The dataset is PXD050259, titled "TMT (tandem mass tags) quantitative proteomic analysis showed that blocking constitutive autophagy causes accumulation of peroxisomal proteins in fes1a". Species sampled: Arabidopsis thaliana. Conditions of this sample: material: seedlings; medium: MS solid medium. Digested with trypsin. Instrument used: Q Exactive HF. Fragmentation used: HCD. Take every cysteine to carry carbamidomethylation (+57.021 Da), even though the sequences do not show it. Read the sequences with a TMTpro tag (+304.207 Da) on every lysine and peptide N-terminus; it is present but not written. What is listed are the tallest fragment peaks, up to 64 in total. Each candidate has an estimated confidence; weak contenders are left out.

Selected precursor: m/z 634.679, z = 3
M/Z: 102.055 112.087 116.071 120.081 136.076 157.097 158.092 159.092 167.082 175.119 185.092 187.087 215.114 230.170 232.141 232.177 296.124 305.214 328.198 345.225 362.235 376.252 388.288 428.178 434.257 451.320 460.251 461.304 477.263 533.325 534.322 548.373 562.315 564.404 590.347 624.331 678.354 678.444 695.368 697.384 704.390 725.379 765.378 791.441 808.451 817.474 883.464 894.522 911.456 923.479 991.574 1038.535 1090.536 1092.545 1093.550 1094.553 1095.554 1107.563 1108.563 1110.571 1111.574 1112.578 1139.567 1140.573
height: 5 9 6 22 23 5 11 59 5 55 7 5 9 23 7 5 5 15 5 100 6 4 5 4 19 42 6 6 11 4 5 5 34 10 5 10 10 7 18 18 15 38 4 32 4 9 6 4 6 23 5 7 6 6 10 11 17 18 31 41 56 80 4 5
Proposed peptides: {"EQYWPSENLK": "high"}
Formula: C75[13C]14H134N16[15N]4O25; Theoretical neutral mass: 1901.0180 Da; Bond coverage: 8 of 9; Protein: GDP-mannose 3,5-epimerase (At5g28840, Q93VR3); Location: 20-29; Protein's organism: Arabidopsis thaliana; Precursor neutral mass: 1901.015 Da; Order not fixed by the main ion series: S6-E7
Assignments: y1 451.320, y2 564.404, y3 678.444, y5 894.522, y6 991.574, b1 434.257, b2 562.315, b3 725.379, b4 911.456, a2 534.322, a3 697.384, a4 883.464, int. PSEN 428.178, immonium E 102.055, immonium Y 136.076, immonium W 159.092, tag ion 305.214
Probable second peptide in the scan: GDFAIDIGR, 2+, precursor 634.35. Ions: y1 175.119, y2 232.141, y3 345.225, y4 460.251, b2 477.263, b3 624.331, b4 695.368, y7 791.441, b5 808.451, b6 923.479